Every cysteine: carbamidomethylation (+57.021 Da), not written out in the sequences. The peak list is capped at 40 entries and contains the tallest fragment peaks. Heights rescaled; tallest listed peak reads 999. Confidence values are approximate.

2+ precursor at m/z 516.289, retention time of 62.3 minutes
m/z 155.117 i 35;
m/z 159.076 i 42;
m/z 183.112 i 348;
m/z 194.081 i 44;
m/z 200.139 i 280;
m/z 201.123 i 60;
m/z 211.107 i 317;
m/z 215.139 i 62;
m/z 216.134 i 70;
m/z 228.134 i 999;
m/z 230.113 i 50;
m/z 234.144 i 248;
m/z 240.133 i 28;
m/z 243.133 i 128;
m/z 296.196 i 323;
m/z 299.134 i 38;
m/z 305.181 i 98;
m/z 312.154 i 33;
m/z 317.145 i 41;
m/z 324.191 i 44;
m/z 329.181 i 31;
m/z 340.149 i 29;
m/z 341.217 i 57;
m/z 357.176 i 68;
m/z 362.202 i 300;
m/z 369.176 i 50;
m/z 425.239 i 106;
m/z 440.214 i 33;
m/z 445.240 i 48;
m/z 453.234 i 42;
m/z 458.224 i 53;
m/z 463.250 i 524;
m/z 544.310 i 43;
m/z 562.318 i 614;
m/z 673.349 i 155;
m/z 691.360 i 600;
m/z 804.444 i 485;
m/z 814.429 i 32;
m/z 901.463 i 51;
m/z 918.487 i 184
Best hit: LNIEVTGASK (99%)
Backbone bonds with an ion: 8 of 9
Protein match: Large ribosomal subunit protein uL15 (rplO, Q5LW38)
Residues: 126-135
Residues whose order the peaks leave open: S9-K10
Interpreted peaks:
m/z 155.117 i 35 annotation ?;
m/z 159.076 i 42 annotation internal TG;
m/z 183.112 i 348 annotation internal VT-H2O;
m/z 194.081 i 44 annotation ?;
m/z 200.139 i 280 annotation a2+;
m/z 201.123 i 60 annotation internal VT;
m/z 211.107 i 317 annotation b2-NH3+;
m/z 215.139 i 62 annotation internal IE-CO;
m/z 216.134 i 70 annotation y2-H2O+;
m/z 228.134 i 999 annotation b2+;
m/z 230.113 i 50 annotation internal TGA;
m/z 234.144 i 248 annotation y2+;
m/z 240.133 i 28 annotation ?;
m/z 243.133 i 128 annotation internal IE;
m/z 296.196 i 323 annotation ?;
m/z 299.134 i 38 annotation ?;
m/z 305.181 i 98 annotation y3+;
m/z 312.154 i 33 annotation ?;
m/z 317.145 i 41 annotation internal TGAS;
m/z 324.191 i 44 annotation b3-NH3+;
m/z 329.181 i 31 annotation internal VTGA;
m/z 340.149 i 29 annotation ?;
m/z 341.217 i 57 annotation b3+;
m/z 357.176 i 68 annotation internal NIE;
m/z 362.202 i 300 annotation y4+;
m/z 369.176 i 50 annotation ?;
m/z 425.239 i 106 annotation ?;
m/z 440.214 i 33 annotation ?;
m/z 445.240 i 48 annotation y5-H2O+;
m/z 453.234 i 42 annotation b4-NH3+;
m/z 458.224 i 53 annotation ?;
m/z 463.250 i 524 annotation y5+;
m/z 544.310 i 43 annotation y6-H2O+;
m/z 562.318 i 614 annotation y6+;
m/z 673.349 i 155 annotation y7-H2O+;
m/z 691.360 i 600 annotation y7+;
m/z 804.444 i 485 annotation y8+;
m/z 814.429 i 32 annotation ?;
m/z 901.463 i 51 annotation y9-NH3+;
m/z 918.487 i 184 annotation y9+

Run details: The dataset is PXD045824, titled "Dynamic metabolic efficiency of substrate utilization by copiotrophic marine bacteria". Organisms in this study: Alteromonas macleodii and Ruegeria pomeroyi DSS-3. Recorded for this sample: strain: DSS-3; material: cells; medium: acetate. Enzyme: trypsin. Mass spectrometer used: Orbitrap Fusion.